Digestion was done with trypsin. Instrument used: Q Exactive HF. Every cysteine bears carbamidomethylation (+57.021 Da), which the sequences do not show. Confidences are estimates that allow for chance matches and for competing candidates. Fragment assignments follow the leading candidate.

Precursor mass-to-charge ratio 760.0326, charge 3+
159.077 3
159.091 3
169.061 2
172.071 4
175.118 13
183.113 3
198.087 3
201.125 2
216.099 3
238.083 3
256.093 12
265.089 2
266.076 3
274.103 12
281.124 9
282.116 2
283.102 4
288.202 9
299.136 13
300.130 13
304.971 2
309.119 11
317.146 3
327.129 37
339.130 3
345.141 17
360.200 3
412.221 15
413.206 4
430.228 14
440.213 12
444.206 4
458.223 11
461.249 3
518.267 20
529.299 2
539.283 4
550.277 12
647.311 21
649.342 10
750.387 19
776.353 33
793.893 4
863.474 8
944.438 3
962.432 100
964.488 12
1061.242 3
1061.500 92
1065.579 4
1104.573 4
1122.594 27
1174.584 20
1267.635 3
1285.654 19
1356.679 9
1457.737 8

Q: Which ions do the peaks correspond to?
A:
172.07 b2
175.12 y1
282.12 b3-H2O
283.10 b3-NH3
299.14 int. QTS-H2O
300.13 b3
317.15 int. QTS
550.28 y4
649.34 y5
750.39 y6
793.89 y14(2+)
863.47 y7
1065.58 y9
1104.57 y10-H2O
1122.59 y10
1267.64 y11-H2O
1285.65 y11
1356.68 y12
1457.74 y13

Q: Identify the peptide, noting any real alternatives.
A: {"NGQTSGFETAYGTTLTVSCKR": "99%"}
Probable co-eluting peptide: EGSAIVWEEGTGQR (2+, m/z 759.86): b3 274.10, b4 345.14, y3 360.20, b5 458.22, y4 461.25, y5 518.27, y6 647.31, y7 776.35, y8 962.43, y9 1061.50, y10 1174.58